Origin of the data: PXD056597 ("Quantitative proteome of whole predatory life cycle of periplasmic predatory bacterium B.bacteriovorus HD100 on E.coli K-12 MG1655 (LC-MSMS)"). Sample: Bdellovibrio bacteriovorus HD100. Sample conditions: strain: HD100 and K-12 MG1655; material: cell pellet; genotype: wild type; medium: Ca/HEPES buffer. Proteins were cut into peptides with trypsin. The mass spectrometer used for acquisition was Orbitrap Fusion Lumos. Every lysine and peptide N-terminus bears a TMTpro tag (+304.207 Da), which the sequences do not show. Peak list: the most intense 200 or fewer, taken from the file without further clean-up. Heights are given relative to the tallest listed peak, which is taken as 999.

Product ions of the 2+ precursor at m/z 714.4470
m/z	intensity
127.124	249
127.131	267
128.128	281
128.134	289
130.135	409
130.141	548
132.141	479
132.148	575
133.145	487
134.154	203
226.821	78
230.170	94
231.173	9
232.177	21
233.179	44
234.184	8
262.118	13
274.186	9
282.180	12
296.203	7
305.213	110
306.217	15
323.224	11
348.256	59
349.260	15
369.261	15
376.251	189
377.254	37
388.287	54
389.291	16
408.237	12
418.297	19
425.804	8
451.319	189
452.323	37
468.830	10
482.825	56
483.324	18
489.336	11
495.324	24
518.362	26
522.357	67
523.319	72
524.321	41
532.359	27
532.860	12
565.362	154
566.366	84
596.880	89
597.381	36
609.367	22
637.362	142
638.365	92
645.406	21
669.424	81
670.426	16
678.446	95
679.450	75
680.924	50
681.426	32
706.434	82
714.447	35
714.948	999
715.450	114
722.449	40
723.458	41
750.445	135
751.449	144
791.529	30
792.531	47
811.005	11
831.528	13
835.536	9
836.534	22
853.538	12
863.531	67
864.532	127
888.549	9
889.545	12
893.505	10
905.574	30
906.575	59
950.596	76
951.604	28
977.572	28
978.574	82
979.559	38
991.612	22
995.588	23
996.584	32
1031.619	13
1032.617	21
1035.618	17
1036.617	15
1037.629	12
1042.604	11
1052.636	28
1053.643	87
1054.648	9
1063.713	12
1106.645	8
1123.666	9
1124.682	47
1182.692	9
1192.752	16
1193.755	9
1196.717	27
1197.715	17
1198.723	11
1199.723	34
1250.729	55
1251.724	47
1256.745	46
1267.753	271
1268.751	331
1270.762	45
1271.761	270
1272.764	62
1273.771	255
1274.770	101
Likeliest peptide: AFNLLNK [0.99]
Molecular formula: C54[13C]14H112N12[15N]4O16
Error: +0.1 ppm
Explained intensity: 54%
Backbone bonds with an ion: 6 of 6
Taxon: Bdellovibrio bacteriovorus
Neutral mass: 1426.879 Da
Peak assignments: y1 451.319, y2 565.362, y3 678.446, y4 791.529, y5 905.574, y6 1052.636, b1 376.251, b2 523.319, b3 637.362, b4 750.445, b5 863.531, b6 977.572, y5-NH3 888.549, y6-NH3 1035.618, a1 348.256, a2 495.324, a3 609.367, a4 722.449, a5 835.536, prec²⁺ 714.447, cleaved tag 305.213, reporter ion 127.124, reporter ion 127.131, reporter ion 128.128, reporter ion 128.134, reporter ion 130.135, reporter ion 130.141, reporter ion 132.141, reporter ion 132.148, reporter ion 133.145, reporter ion 134.154, cleaved tag iso1 306.217, a1 iso1 349.260, b1 iso1 377.254, y1 iso1 452.323, b2 iso1 524.321, y2 iso1 566.366, b3 iso1 638.365, y3 iso1 679.450, y6-NH3 iso1 1036.617, y6-NH3 iso2 1037.629
Apparently also in the isolation window: KLNVEPALFAK (3+, m/z 714.79): y2 522.357, y3 669.424, y6 950.596, b4 1063.713, b5 1192.752